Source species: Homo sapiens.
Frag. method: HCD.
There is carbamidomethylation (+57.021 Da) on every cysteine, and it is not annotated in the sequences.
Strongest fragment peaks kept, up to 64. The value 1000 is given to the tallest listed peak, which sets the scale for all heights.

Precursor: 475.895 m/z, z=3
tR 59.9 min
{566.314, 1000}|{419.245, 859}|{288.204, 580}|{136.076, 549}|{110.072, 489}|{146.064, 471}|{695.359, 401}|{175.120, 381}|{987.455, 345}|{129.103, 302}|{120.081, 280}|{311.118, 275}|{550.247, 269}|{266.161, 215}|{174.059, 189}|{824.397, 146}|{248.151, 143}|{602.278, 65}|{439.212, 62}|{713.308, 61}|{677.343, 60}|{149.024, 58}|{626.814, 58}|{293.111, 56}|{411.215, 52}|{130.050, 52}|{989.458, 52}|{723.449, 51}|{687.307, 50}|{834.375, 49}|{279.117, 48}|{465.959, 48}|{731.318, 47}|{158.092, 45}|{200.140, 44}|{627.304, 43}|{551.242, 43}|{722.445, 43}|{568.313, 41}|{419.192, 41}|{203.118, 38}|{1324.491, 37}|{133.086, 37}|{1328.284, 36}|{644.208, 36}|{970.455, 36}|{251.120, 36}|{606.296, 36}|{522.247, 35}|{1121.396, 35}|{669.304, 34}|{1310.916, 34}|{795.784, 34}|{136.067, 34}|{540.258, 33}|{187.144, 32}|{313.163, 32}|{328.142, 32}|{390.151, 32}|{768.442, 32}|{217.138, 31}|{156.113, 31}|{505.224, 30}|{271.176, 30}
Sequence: (+42.01)-MHKYEEFMLR 0.99
Chemical formula: C64H96N16O17S2
Calculated mass: 1424.6581 Da
Backbone bonds with an ion: 9 of 9
Source protein: E3 ubiquitin-protein ligase RNF19B (RNF19B, Q6ZMZ0)
Residues: 185-194
Taxon: Homo sapiens
Precursor neutral mass: 1424.663 Da
Residues the ladder does not order: none
Annotated peaks: y4 at 566.314 | y3 at 419.245 | y2 at 288.204 | immonium Y at 136.076 | immonium H at 110.072 | a1 at 146.064 | y5 at 695.359 | y1 at 175.120 | y7 at 987.455 | immonium F at 120.081 | b2 at 311.118 | int(HK) at 266.161 | b1 at 174.059 | y6 at 824.397 | b4 at 602.278 | b3 at 439.212 | b5-H2O at 713.308 | y5-H2O at 677.343 | y9^2 at 626.814 | b2-H2O at 293.111 | a3 at 411.215 | int(FM) at 279.117 | b5 at 731.318 | y1-NH3 at 158.092 | int(FM-CO) at 251.120 | y2-NH3 at 271.176